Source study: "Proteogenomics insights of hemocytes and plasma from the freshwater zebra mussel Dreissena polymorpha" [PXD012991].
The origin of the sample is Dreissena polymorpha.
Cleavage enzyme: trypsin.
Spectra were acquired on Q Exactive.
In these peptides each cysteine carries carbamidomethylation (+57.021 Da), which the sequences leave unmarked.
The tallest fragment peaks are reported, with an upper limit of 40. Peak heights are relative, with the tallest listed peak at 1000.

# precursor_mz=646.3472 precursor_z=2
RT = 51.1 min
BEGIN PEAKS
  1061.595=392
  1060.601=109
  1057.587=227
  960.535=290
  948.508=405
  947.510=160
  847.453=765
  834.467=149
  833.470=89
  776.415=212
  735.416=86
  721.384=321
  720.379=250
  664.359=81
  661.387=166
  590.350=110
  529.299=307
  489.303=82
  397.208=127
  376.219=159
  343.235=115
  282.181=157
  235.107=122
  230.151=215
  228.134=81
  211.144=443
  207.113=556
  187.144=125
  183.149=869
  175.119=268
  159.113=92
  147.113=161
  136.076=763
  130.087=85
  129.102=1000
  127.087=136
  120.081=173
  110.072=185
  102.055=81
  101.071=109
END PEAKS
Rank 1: AYPLADATLTQK (99%)
PTMs: none
Error: -1.6 ppm
Share of listed intensity explained: 53%
Cleavages seen: 9 of 11
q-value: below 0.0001
Stretches of unproven order: A1-Y2, T10-Q11
Marked peaks:
y(1) +K 147.113
y(3) +TQ 376.219
y(4) +L 489.303
y(5) +T 590.350
y(6) +A 661.387
y(7) +D 776.415
y(8) +A 847.453
y(9) +L 960.535
y(10) +P 1057.587
y(10)²⁺ 529.299
b(2) +AY 235.107
y(1)-H2O 129.102
y(1)-NH3 130.087
a(2) 207.113
PLA internal 282.181
PLAD internal 397.208
Q immonium 101.071
Y immonium 136.076